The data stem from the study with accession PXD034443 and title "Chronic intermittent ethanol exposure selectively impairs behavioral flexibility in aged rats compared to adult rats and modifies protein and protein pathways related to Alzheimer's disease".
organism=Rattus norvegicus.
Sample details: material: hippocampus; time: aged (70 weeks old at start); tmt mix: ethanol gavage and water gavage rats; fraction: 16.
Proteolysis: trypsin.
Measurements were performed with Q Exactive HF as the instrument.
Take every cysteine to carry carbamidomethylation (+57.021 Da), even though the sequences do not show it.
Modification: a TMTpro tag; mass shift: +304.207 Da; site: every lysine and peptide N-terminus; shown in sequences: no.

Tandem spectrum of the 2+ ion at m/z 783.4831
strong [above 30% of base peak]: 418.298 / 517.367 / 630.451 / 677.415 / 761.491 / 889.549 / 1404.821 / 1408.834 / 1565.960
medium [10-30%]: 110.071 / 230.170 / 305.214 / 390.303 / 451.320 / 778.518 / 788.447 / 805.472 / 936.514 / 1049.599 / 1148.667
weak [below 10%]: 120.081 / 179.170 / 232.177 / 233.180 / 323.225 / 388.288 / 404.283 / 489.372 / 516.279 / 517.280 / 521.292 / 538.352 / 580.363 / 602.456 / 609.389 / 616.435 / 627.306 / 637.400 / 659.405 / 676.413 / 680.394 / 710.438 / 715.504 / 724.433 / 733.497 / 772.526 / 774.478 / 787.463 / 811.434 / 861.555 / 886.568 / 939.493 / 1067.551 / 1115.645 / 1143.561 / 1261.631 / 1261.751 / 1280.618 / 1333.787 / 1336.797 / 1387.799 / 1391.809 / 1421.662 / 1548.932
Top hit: LVLMQPEK (99%)
Modifications: only the fixed ones
Molecular formula: C59[13C]14H126N12[15N]4O18S
Share of listed intensity explained: 71%
Protein: Protein disulfide-isomerase A4 (Pdia4, P38659)
Taxon: Rattus norvegicus
Measured neutral mass: 1564.952 Da
Order not shown by the fragments: none
Marked peaks: y3 = 677.415; parent = 1565.960; b2 = 517.367; b1 = 418.298; b5 = 889.549; b3 = 630.451; b4 = 761.491; y1 = 451.320; y5 = 936.514; y4-NH3 = 788.447; intact tag = 305.214; y6 = 1049.599; a1 = 390.303; y4 = 805.472; y7 = 1148.667; a5 = 861.555; y4-H2O = 787.463; a2 = 489.372; b7 = 1115.645; a4 = 733.497; y2 = 580.363; a3 = 602.456; y3-H2O = 659.405; parent-H2O++ = 774.478